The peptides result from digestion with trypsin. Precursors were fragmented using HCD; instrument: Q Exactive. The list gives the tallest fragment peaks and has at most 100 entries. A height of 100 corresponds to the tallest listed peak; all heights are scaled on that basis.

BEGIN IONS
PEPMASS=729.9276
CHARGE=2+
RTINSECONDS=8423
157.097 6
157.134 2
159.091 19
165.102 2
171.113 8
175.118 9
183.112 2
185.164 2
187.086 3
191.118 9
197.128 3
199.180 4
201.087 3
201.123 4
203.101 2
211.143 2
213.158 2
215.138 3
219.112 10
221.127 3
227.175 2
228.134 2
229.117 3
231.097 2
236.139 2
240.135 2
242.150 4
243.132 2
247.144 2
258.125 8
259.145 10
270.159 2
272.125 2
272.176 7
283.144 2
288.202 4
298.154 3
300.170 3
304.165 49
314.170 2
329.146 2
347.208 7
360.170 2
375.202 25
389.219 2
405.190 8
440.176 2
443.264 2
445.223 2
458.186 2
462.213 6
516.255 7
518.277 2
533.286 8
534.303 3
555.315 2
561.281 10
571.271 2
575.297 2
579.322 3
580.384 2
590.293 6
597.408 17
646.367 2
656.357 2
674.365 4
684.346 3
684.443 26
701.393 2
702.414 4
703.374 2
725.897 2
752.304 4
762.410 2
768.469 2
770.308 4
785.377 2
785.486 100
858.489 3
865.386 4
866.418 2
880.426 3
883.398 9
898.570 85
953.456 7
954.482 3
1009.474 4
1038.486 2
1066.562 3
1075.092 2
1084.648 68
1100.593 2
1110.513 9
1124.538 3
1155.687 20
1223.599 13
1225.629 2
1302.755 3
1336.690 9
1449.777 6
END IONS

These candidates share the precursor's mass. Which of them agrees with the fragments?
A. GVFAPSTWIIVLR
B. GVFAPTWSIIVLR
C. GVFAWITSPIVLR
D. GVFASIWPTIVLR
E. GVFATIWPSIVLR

C, GVFAWITSPIVLR.

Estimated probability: 99%
Identified fragments:
785.486	y7
898.570	y8
1084.648	y9
304.165	b3
684.443	y6
375.202	b4
1155.687	y10
159.091	imm. W
597.408	y5
219.112	int FA
561.281	b5
191.118	int FA-CO
175.118	y1
405.190	int FAW
533.286	a5
258.125	int AW
272.176	int WI-CO
347.208	a4
157.097	b2
674.365	b6
288.202	y2
1302.755	y11
215.138	int IT
300.170	int WI
197.128	int IT-H2O
185.164	int IV-CO
646.367	a6
656.357	b6-H2O
213.158	int IV
247.144	int VF
518.277	int FAWI
580.384	y5-NH3
211.143	int PI
Further peaks fit a co-eluting peptide: AVEGAEALLILTEWDEFKR (3+), giving b2 171.113, y4 579.322, y6 880.426, y7 1009.474, y8 1110.513, y9 1223.599, y10 1336.690, y11 1449.777